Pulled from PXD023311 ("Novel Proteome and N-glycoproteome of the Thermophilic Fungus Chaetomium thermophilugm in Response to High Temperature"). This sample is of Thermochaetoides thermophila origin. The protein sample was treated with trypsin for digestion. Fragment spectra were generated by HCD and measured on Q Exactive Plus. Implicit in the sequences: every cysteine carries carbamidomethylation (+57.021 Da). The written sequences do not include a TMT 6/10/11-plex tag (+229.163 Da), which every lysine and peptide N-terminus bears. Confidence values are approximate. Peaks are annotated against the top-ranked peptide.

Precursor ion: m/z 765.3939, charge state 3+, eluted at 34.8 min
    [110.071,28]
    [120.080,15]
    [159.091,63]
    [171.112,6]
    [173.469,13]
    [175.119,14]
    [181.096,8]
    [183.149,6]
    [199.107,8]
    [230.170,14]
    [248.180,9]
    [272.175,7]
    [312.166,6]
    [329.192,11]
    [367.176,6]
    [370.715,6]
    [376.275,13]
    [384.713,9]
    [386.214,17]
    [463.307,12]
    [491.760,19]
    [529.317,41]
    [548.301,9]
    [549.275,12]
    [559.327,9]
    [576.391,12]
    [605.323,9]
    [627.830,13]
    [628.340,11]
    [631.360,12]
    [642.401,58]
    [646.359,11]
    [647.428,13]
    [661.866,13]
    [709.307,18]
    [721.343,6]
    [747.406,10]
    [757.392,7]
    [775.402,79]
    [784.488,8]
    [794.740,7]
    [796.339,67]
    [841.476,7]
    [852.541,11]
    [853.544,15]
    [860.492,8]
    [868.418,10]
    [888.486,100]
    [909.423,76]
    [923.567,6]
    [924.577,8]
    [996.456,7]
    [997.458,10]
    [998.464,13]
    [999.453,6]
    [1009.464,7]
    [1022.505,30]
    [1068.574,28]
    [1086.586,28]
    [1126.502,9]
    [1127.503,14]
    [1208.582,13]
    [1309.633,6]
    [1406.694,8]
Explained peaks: 888.486 (b6), 775.402 (b5), 909.423 (y8), 796.339 (y7), 159.091 (imm(W)), 1022.505 (y9), 1068.574 (b8-H2O), 1086.586 (b8), 709.307 (y6), 386.214 (y4), 175.119 (y1), 230.170 (whole tag), 1208.582 (y10), 549.275 (y5), 329.192 (y3), 646.359 (b4), 868.418 (y15²⁺), 747.406 (a5), 559.327 (b3), 1406.694 (y12), 860.492 (a6), 181.096 (internal PT-H2O), 199.107 (internal PT), 757.392 (b5-H2O), 171.112 (internal PT-CO), 312.166 (y3-NH3), 1309.633 (y11)
Interpretation: DLTSELPTWILSCYGPGR
Certainty: near certain, 99%
Modified residues: only the fixed ones | Elemental formula: C100[13C]4H161N24[15N]O31S | Error: -0.7 ppm | Share of listed intensity explained: 59% | Neutral mass: 2293.160 Da
Probable co-eluting peptide: IADIPLANQEEFDMWLR [z=3] - 529.317 (b3), 605.323 (y4), 642.401 (b4), 852.541 (b6), 996.456 (y7)